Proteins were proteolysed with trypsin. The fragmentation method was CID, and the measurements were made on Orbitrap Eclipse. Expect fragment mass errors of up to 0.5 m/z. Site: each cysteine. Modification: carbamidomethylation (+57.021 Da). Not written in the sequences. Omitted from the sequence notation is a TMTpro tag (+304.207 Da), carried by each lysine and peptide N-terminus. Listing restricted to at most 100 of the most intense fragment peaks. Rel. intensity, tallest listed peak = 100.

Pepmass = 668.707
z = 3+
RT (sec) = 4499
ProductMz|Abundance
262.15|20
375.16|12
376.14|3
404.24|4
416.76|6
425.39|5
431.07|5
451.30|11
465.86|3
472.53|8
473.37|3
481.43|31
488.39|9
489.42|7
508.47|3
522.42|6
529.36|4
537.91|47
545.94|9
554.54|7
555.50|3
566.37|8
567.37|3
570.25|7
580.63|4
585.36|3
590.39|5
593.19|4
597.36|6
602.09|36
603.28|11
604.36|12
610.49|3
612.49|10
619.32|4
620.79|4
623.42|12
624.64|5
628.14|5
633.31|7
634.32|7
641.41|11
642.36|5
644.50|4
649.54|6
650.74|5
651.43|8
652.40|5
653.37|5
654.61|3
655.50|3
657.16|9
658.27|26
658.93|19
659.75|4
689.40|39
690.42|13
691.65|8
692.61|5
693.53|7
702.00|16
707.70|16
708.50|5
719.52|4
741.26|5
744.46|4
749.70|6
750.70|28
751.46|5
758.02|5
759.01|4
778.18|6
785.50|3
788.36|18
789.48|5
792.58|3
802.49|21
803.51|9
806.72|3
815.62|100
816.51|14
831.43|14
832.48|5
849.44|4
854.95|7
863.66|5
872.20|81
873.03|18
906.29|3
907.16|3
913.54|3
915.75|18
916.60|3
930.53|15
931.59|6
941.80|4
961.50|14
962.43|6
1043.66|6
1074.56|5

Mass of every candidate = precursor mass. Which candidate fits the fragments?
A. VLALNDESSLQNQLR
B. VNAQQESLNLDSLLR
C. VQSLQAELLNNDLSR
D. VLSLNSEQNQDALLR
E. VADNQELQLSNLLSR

It is E, VADNQELQLSNLLSR.

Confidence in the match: 0.99
Fragment ions:
ion	m/z
y2+	262.15
y3+	375.16
y3+ isotope	376.14
b1+	404.24
b6++	481.43
y4+	488.39
b7++	537.91
y5-NH3+	585.36
b3+	590.39
b8++	602.09
b9++	658.27
y6+	689.40
y6+ isotope	690.42
b10++	702.00
y12++	707.70
y7+	802.49
y7+ isotope	803.51
b12++	815.62
b13++	872.20
b14++	915.75
y8+	930.53
y8+ isotope	931.59
b6+	961.50
b6+ isotope	962.43
y9+	1043.66
b7+	1074.56